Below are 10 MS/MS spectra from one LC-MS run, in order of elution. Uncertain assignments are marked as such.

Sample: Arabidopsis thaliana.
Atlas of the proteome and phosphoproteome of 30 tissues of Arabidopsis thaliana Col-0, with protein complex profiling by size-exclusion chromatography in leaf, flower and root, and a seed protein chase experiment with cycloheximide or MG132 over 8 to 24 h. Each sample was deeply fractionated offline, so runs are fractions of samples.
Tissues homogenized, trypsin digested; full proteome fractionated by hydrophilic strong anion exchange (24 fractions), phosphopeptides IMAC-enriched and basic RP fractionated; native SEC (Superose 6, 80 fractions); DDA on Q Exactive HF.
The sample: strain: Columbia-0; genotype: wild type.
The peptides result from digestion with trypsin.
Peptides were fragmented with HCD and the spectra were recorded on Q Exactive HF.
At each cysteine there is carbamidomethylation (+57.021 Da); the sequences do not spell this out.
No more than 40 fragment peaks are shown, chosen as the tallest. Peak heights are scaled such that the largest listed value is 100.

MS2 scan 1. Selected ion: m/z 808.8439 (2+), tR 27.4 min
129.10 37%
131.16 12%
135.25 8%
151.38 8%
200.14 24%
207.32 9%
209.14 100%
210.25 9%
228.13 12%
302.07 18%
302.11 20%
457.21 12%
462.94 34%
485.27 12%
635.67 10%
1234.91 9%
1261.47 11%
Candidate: NLKEESDDNDYM(ox)K
Conf.: 90%
Modified residues: oxidation on M12; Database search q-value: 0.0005
Marked peaks: {"129.10": "y1-H2O", "200.14": "a2", "228.13": "b2", "457.21": "y3", "485.27": "b4", "1261.47": "y10"}

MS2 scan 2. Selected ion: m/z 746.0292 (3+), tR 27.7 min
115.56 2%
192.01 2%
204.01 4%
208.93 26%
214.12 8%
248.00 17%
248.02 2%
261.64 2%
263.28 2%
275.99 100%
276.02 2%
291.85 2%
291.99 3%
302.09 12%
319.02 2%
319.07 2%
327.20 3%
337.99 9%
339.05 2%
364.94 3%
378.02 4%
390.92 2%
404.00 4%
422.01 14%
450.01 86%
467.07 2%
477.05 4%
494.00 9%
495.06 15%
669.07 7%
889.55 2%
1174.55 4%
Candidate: VNIVINYDMPDSADTYLHR
Conf.: 60%
Marked peaks: {"214.12": "b2", "327.20": "b3", "1174.55": "y10"}

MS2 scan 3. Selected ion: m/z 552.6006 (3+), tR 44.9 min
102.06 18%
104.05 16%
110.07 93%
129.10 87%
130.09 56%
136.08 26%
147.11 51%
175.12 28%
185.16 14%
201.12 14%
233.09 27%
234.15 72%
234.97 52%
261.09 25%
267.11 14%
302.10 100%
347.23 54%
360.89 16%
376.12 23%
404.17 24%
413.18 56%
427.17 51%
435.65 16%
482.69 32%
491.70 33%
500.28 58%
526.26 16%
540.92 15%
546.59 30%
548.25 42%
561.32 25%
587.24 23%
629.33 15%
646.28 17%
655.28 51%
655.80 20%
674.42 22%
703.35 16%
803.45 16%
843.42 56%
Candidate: EEGRDEHEIVDLSK
Conf.: 99%
Modified residues: none; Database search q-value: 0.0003
Marked peaks: {"102.06": "a1", "110.07": "H immonium", "129.10": "y1-H2O", "130.09": "y1-NH3", "147.11": "y1", "201.12": "int(LS)", "234.15": "y2", "347.23": "y3", "427.17": "b7^2+", "482.69": "b8-H2O^2+", "491.70": "b8^2+", "546.59": "precursor-H2O^3+", "548.25": "b9^2+", "561.32": "y5", "587.24": "b5", "646.28": "b11-H2O^2+", "655.28": "b11^2+", "674.42": "y6", "803.45": "y7"}

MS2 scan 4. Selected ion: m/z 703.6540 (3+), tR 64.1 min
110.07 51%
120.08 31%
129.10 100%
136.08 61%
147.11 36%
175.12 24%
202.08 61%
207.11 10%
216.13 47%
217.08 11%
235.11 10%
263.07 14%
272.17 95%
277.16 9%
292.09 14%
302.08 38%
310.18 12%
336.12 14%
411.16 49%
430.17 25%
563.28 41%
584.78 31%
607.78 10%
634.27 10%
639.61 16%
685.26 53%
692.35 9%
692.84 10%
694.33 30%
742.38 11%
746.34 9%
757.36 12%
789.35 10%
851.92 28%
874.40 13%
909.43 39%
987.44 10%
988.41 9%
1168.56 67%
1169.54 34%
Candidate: SGM(ox)DGYVSKPFEEENLYK
Conf.: 90%
Modified residues: oxidation on M3; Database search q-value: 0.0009
Marked peaks: {"120.08": "F immonium", "129.10": "y1-H2O", "136.08": "Y immonium", "147.11": "y1", "292.09": "b3", "310.18": "y2", "336.12": "int(DGY)", "584.78": "y9^2+", "692.35": "y11^2+", "692.84": "y11^2+ M+1", "851.92": "y14^2+", "909.43": "y15^2+", "1168.56": "y9"}

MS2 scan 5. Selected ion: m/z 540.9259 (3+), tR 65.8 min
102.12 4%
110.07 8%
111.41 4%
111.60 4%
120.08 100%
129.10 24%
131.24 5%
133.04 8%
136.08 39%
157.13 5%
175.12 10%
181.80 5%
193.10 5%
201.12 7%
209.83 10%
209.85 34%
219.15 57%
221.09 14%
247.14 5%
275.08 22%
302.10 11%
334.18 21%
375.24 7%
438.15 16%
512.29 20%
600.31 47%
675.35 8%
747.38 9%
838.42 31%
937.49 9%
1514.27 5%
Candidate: FVCNYVYYHSLR
Conf.: 99%
Modified residues: only the fixed ones; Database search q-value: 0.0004
Marked peaks: {"110.07": "H immonium", "120.08": "F immonium", "133.04": "C(cam) immonium", "136.08": "Y immonium", "175.12": "y1", "201.12": "int(SL)", "219.15": "a2", "247.14": "b2", "275.08": "int(CN)", "375.24": "y3", "438.15": "int(CNY)", "512.29": "y4", "675.35": "y5", "838.42": "y6", "937.49": "y7"}

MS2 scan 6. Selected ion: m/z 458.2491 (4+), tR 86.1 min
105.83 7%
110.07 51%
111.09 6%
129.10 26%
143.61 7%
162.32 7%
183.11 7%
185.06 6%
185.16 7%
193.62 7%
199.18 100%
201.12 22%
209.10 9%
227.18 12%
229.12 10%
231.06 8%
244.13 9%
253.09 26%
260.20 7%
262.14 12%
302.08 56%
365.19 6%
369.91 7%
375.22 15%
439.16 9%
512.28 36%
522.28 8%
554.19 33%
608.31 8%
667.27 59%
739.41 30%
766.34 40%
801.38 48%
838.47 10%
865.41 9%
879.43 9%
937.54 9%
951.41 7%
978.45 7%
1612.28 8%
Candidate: LLDDAHDLVVNLHDKI
Conf.: 90%
Modified residues: none; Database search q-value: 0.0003
Marked peaks: {"110.07": "H immonium", "199.18": "a2", "227.18": "b2", "260.20": "y2", "375.22": "y3", "439.16": "int(DDAH)", "512.28": "y4", "739.41": "y6", "838.47": "y7", "937.54": "y8"}

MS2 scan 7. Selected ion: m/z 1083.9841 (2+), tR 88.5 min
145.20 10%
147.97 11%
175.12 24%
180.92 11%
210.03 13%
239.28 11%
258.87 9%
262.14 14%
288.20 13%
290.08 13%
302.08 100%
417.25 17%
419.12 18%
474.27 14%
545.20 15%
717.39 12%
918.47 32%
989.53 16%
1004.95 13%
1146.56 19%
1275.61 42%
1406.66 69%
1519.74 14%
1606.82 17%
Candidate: AACEESLMEDINSSNVLER
Conf.: 90%
Modified residues: only the fixed ones; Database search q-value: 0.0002
Marked peaks: {"175.12": "y1", "417.25": "y3", "419.12": "int(CEE)", "717.39": "y6", "918.47": "y8", "1146.56": "y10", "1275.61": "y11", "1406.66": "y12", "1519.74": "y13"}

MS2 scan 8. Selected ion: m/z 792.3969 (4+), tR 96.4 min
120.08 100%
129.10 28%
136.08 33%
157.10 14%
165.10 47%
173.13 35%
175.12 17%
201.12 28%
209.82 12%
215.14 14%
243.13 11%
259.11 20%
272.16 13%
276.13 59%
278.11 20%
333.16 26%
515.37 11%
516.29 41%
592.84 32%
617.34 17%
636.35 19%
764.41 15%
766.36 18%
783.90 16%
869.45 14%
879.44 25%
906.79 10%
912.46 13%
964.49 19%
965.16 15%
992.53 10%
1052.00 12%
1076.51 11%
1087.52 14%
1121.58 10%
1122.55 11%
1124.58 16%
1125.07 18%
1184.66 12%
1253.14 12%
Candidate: FQGVETGSLGDFKLDWDSPESQDIVLKR
Conf.: 90%
Modified residues: none; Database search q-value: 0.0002
Marked peaks: {"120.08": "F immonium", "129.10": "int(GV-CO)", "157.10": "int(GV)", "173.13": "int(SL-CO)", "175.12": "y1", "201.12": "int(SL)", "259.11": "b2-NH3", "276.13": "b2", "333.16": "b3", "515.37": "y4", "592.84": "y10^2+", "636.35": "y11^2+", "869.45": "y23^3+", "912.46": "y24^3+", "964.49": "y26^3+", "1087.52": "y18-NH3^2+", "1124.58": "y19^2+", "1184.66": "y10", "1253.14": "y22^2+"}

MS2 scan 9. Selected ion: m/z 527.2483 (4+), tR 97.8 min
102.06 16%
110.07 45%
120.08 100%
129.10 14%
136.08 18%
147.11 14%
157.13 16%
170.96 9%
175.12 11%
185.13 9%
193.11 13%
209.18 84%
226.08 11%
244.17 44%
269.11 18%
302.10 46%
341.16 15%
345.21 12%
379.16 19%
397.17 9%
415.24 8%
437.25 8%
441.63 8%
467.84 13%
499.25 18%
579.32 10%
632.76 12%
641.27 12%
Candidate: HMQENEFLHDVFSFTPK
Conf.: 90%
Modified residues: none; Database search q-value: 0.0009
Marked peaks: {"102.06": "E immonium", "110.07": "H immonium", "120.08": "F immonium", "129.10": "y1-H2O", "147.11": "y1", "244.17": "y2", "269.11": "b2", "345.21": "y3", "379.16": "b3-H2O", "397.17": "b3", "579.32": "y5", "632.76": "b10-NH3^2+", "641.27": "b10^2+"}

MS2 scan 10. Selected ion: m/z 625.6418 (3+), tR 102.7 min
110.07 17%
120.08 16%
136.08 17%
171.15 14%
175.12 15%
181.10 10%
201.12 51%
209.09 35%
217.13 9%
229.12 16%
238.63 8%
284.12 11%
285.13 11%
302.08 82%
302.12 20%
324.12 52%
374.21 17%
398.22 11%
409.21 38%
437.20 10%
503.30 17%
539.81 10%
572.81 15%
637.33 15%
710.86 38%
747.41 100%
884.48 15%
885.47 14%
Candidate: EPDLM(ox)ELFHPFGAVTR
Conf.: 90%
Modified residues: oxidation on M5; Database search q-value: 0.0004
Marked peaks: {"110.07": "H immonium", "120.08": "F immonium", "175.12": "y1", "201.12": "int(VT)", "209.09": "b2-H2O", "229.12": "int(DL)", "285.13": "int(FH)", "324.12": "b3-H2O", "374.21": "y7^2+", "437.20": "b4-H2O", "503.30": "y5", "572.81": "y10^2+", "637.33": "y11^2+", "710.86": "y12^2+", "747.41": "y7", "884.48": "y8"}